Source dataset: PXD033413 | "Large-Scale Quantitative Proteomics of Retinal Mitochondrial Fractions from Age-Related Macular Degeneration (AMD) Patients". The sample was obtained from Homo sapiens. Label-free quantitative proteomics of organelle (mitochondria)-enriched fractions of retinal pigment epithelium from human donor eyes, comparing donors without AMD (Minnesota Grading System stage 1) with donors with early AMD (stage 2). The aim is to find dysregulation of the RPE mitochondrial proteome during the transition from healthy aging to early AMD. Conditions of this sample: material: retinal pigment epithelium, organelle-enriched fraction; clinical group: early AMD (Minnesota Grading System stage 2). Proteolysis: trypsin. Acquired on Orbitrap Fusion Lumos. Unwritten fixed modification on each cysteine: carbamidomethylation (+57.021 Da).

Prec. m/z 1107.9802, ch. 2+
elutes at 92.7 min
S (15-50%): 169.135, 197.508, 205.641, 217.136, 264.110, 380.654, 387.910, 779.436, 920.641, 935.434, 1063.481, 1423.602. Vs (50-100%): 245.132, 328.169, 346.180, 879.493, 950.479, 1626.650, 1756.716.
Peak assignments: 217.136 a2+, 245.132 b2+, 328.169 b3-H2O+, 346.180 b3+, 935.434 y9+, 1063.481 y10+, 1423.602 y13+, 1756.716 y16+
Peptide call: LMTIMDSMNDQELDSTDGAK [0.90]
Chemical formula: C88H147N23O37S3 | Monoisotopic mass: 2213.9490 Da | Precursor error: -1.4 ppm | Explained intensity: 46% | Bonds covered: 6 of 19 | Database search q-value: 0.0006 | Source protein: Signal recognition particle subunit SRP54 (SRP54, P61011) | Position in protein: 375-394 | Protein's organism: Homo sapiens